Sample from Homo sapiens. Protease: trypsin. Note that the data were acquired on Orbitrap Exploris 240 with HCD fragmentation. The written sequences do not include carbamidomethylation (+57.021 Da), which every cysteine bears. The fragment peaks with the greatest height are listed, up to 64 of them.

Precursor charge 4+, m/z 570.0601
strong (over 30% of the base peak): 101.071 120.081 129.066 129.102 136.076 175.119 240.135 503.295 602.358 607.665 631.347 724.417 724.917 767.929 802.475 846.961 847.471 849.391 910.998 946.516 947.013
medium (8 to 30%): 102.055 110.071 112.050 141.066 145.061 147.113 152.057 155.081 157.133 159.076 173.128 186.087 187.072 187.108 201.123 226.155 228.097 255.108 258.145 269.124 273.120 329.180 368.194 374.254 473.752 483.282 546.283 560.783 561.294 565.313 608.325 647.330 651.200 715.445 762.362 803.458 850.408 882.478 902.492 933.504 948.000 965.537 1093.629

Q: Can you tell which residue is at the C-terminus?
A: Arginine [R].

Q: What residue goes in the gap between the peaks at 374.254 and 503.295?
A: For a gap of 129.041, the match is glutamate (E), with residue mass 129.043.

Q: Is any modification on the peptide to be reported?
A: No, none.

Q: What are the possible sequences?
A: {"GAGSIAGASASPKEKYSLVEAKR": "confident, 99%"}

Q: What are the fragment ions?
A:
101.071 → a2+
102.055 → imm. E
129.066 → b2+
136.076 → imm. Y
141.066 → internal-AS-H2O
145.061 → internal-GS
159.076 → internal-AS
173.128 → internal-SI-CO
175.119 → y1+
186.087 → b3+
201.123 → internal-SI
226.155 → internal-PK
240.135 → internal-KE-H2O
255.108 → b4-H2O+
258.145 → internal-KE
273.120 → b4+
329.180 → internal-EAK
368.194 → b5-H2O+
374.254 → y3+
483.282 → y8++
503.295 → y4+
602.358 → y5+
607.665 → y17+++
631.347 → y18+++
715.445 → y6+
724.417 → y12++
724.917 → y12++ M+1
767.929 → y13++
802.475 → y7+
803.458 → y14++
846.961 → y15++
882.478 → y16++
902.492 → y17-NH3++
910.998 → y17++
946.516 → y18++
947.013 → y18++ M+1
965.537 → y8+
1093.629 → y9+

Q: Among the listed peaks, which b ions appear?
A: b2, b3 and b4.

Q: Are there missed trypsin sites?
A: The enzyme failed to cut after K13, K15 and K22, giving a count of 3.

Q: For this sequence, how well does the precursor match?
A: The theoretical value, m/z 570.0604, yields a relative error of -0.5 ppm.

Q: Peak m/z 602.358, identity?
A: You are looking at y5+ at m/z 602.358, which corresponds to the last 5 residues (VEAKR), charge 1+.